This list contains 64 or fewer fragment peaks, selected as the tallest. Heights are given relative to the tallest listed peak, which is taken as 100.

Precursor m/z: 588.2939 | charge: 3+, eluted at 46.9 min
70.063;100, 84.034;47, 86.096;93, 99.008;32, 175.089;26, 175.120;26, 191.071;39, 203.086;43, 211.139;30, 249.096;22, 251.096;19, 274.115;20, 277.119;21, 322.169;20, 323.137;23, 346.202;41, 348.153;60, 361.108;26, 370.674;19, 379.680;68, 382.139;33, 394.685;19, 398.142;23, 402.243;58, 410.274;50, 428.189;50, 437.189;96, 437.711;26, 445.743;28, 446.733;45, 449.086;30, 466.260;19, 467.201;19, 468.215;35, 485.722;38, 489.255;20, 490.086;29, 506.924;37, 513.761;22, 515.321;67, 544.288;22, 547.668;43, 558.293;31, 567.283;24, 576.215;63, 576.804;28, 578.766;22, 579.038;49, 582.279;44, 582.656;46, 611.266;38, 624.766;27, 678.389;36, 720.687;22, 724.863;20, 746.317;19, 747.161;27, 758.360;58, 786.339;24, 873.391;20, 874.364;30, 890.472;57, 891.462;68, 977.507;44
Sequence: DEHGHPLSPDYIGGLR
Estimated probability: 90%
Mods: none; Molecular formula: C77H115N23O25; Calculated mass: 1761.8434 Da; Precursor mass error: +9.3 ppm; Share of listed intensity explained: 41%; Bonds covered: 9 of 15; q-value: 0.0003
Fragment matches:
175.120,y1
402.243,y4
515.321,y5
678.389,y6
890.472,y8
445.743,y8++
977.507,y9
489.255,y9++
382.139,b3
576.215,b5
786.339,b7
873.391,b8
437.189,b8++
485.722,b9++
624.766,b11++
428.189,b8-H2O++
758.360,a7
582.279,parent-H2O+++
70.063,P immonium
86.096,L/I immonium

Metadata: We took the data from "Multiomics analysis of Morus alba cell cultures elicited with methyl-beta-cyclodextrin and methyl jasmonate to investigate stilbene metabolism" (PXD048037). The sample was taken from Morus alba. Sample conditions: material: suspension culture cells; extract: total protein, phenol extraction, tryptic digest; treatment: control (unelicited); time: 72 h. The enzyme used for digestion was trypsin. Spectra were recorded on 6550 iFunnel Q-TOF LC/MS using CID fragmentation.